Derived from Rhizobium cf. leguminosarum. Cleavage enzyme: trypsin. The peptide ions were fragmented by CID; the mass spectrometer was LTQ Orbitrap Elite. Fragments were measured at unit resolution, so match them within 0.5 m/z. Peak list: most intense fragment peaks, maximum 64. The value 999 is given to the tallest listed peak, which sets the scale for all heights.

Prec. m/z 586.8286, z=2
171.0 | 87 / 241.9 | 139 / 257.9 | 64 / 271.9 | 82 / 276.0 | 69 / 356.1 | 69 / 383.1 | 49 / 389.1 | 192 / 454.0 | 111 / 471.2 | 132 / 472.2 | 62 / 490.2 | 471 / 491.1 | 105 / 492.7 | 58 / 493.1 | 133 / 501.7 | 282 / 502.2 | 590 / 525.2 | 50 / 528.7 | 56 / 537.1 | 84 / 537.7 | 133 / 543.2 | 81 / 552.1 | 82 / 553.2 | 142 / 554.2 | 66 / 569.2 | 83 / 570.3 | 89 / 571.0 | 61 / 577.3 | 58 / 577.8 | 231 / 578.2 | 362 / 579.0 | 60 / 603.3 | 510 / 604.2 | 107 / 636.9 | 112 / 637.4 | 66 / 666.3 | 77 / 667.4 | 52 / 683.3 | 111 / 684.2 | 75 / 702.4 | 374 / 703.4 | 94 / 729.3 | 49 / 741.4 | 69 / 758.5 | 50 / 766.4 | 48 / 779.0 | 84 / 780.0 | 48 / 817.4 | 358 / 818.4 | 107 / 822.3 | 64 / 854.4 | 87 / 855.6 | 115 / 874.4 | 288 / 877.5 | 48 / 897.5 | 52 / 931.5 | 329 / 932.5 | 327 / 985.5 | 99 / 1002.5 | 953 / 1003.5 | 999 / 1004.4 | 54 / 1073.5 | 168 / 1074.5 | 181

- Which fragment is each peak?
  171.0: b2
241.9: b3
276.0: y2
356.1: b4
389.1: y3
454.0: b5-NH3
471.2: b5
490.2: y4
491.1: y4 isotope
492.7: y9-H2O^2
502.2: y9^2
553.2: b6-NH3
554.2: b6-NH3 isotope
570.3: b6
578.2: precursor-H2O^2
603.3: y5
604.2: y5 isotope
666.3: b7-NH3
683.3: b7
702.4: y6
703.4: y6 isotope
766.4: b8-H2O
817.4: y7
818.4: y7 isotope
897.5: b9
931.5: y8
985.5: y9-NH3
1002.5: y9
1073.5: y10

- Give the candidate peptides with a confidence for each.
  VAANDVLTIEK (prob. 0.99)